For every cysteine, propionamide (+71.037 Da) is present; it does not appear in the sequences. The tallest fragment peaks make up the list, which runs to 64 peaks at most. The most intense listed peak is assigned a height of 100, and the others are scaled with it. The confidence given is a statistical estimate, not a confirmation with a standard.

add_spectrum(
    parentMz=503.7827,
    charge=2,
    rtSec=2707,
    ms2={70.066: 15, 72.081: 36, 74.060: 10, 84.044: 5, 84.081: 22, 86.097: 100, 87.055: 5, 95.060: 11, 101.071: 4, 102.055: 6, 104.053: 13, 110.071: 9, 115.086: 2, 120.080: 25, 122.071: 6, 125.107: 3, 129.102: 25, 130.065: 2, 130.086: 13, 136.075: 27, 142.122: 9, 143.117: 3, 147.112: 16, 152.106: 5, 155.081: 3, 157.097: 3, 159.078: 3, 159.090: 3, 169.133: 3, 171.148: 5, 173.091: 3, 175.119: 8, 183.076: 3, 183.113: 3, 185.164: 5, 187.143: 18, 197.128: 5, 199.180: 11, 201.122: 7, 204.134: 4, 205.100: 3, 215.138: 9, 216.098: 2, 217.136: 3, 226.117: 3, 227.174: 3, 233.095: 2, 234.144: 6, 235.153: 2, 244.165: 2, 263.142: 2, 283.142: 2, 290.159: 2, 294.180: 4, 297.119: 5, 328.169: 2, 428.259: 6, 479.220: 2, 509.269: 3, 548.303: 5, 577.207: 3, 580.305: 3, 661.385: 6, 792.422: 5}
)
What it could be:
* LTMLNTVSK [confident, 99%]
Share of listed intensity explained: 57%
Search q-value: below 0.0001
Protein: Endophilin-A2 (SH3GL1, Q99961)
Position in protein: 68-76
Taxon: Homo sapiens
Measured neutral mass: 1005.551 Da
Stretches of unproven order: L1-T2, N5-V7
Peak identities:
m/z 147.11: y1
m/z 234.14: y2
m/z 548.30: y5
m/z 661.39: y6
m/z 792.42: y7
m/z 215.14: b2
m/z 129.10: y1-H2O
m/z 130.09: y1-NH3
m/z 197.13: b2-H2O
m/z 328.17: b3-H2O
m/z 187.14: a2
m/z 183.11: internal-TV-H2O
m/z 201.12: internal-TV
m/z 205.10: internal-TM-CO
m/z 216.10: internal-NT
m/z 233.10: internal-TM
m/z 72.08: V immonium
m/z 74.06: T immonium
m/z 84.08: K-NH3 immonium
m/z 86.10: L/I immonium
m/z 87.06: N immonium
m/z 104.05: M immonium

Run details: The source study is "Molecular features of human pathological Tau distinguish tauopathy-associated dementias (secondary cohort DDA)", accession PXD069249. The biological source of the sample is Homo sapiens. Conditions of this sample: material: brain tissue, Brodmann area 39; extract: sarkosyl-insoluble fraction; clinical group: corticobasal degeneration. Enzymatic digestion was performed using trypsin. Instrument = Q Exactive HF; fragmentation = HCD.